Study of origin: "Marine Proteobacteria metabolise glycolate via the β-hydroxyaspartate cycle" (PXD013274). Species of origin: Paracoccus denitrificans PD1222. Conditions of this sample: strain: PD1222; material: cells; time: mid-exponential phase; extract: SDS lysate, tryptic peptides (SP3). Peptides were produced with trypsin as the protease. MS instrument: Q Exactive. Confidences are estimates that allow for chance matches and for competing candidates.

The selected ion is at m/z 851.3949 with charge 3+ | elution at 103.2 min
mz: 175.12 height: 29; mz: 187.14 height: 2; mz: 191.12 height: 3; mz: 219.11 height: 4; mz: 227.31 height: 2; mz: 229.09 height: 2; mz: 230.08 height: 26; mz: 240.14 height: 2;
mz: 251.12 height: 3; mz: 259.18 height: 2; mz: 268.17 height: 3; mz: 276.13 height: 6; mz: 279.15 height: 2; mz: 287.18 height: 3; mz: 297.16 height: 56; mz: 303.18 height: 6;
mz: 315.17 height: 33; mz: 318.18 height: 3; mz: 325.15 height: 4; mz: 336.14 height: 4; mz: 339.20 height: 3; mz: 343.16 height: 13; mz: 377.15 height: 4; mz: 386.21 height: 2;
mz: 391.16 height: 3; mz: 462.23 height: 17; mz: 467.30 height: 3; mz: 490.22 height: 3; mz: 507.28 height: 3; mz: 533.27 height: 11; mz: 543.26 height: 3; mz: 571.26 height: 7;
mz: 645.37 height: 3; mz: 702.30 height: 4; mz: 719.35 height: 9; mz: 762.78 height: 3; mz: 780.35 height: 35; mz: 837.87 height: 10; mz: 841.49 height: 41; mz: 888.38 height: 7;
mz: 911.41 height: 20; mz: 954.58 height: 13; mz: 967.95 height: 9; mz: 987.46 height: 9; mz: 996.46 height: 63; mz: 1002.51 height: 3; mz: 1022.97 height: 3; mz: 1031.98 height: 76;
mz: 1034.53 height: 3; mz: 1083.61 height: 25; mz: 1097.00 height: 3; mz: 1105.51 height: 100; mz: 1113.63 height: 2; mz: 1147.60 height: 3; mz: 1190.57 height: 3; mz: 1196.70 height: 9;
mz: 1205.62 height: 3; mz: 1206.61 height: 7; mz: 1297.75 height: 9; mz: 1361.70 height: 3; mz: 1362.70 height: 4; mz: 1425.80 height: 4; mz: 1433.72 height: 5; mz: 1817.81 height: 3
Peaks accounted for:
ion	m/z
y1	175.12
FA-CO internal	191.12
FA internal	219.11
b3	230.08
FAG internal	276.13
a4	315.17
GIF internal	318.18
b4-H2O	325.15
b4	343.16
b6-H2O	543.26
y5	571.26
y6	702.30
y13++	780.35
y14++	837.87
y7	888.38
y15++	911.41
y16++	967.95
y8	987.46
y17++	996.46
y18-H2O++	1022.97
y18++	1031.98
y19-NH3++	1097.00
y19++	1105.51
y21++	1190.57
Assignment: GDGIFAGLFDTGREEVWMSHGDR 99%
Chemical formula: C111H162N32O36S
Monoisotopic mass: 2551.1550 Da
Mass error: +3.1 ppm
Matched intensity: 62%
Backbone bonds with an ion: 14 of 22
Source protein: GMP synthase [glutamine-hydrolyzing] (guaA, A1B8B9)
Residues: 119-141
Protein's organism: Paracoccus denitrificans
Precursor neutral mass: 2551.163 Da
Order taken from the database: G1-D2, T11-E15, S19-D22